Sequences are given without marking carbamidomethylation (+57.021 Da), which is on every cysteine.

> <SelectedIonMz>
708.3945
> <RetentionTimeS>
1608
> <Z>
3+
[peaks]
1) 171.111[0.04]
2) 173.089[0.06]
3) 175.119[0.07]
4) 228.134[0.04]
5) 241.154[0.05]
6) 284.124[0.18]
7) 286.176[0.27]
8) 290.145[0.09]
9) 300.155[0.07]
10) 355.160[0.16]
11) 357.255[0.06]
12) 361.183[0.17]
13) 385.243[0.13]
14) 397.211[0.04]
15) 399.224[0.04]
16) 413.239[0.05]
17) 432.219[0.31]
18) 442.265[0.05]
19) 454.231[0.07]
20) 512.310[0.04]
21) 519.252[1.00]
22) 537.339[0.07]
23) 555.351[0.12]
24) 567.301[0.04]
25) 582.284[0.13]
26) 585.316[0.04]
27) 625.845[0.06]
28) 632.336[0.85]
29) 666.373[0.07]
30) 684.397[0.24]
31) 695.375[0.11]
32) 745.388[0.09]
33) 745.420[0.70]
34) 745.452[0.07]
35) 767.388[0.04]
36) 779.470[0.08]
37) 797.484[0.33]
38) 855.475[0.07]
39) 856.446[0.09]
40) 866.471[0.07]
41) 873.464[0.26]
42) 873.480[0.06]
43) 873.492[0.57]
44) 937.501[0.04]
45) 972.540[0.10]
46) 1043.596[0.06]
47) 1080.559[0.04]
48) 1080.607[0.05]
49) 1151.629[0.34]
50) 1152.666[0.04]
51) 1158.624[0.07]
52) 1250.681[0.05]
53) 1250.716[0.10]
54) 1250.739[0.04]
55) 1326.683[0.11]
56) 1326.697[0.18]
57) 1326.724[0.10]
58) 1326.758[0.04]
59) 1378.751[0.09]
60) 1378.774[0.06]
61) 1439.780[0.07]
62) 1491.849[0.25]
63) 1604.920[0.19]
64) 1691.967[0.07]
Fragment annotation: 175.119 y1+ +R; 290.145 y2+ +D; 361.183 y3+ +A; 432.219 y4+ +A; 519.252 y5+ +S; 632.336 y6+ +L; 745.420 y7+ +L; 873.480 y8+ +Q; 972.540 y9+ +V; 1043.596 y10+ +A; 1158.624 y11+ +D; 1326.697 y13+ +PA; 1439.780 y14+ +L; 173.089 b2+ +TA; 286.176 b3+ +L; 385.243 b4+ +V; 442.265 b5+ +G; 555.351 b6+ +L; 684.397 b7+ +E; 797.484 b8+ +L; 1080.607 b11+ +PAD; 1151.629 b12+ +A; 1250.716 b13+ +V; 1378.751 b14+ +Q; 1491.849 b15+ +L; 1604.920 b16+ +L; 1691.967 b17+ +S; 855.475 y8-H2O+; 856.446 y8-NH3+; 537.339 b6-H2O+; 666.373 b7-H2O+; 779.470 b8-H2O+; 171.111 internal-GL; 228.134 internal-VQ; 284.124 internal-PAD; 300.155 internal-GLE; 355.160 internal-PADA; 397.211 internal-LPAD; 399.224 internal-VGLE; 413.239 internal-GLEL; 454.231 internal-PADAV; 582.284 internal-PADAVQ
Match: TALVGLELPADAVQLLSAADR
How sure: confident, 99%
Not ruled out: none
Modified residues: none
Molecular formula: C93H159N25O31
Precursor error: -0.8 ppm
Intensity explained: 78%
Backbone bonds with an ion: 18 of 20
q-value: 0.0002

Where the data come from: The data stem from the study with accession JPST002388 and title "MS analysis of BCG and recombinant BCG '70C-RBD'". Sauton medium cultures; culture filtrate and cell lysate separated by SDS-PAGE; 40 and 60 kDa bands excised, reduced, alkylated, in-gel trypsin digestion; nanoLC on TripleTOF 5600+ in data-dependent mode. Conditions of this sample: organism: Mycobacterium bovis BCG; medium: Sauton medium; extract: SDS-PAGE gel band, in-gel trypsin digest. The proteins underwent trypsin digestion. The mass spectrometer was TripleTOF 5600.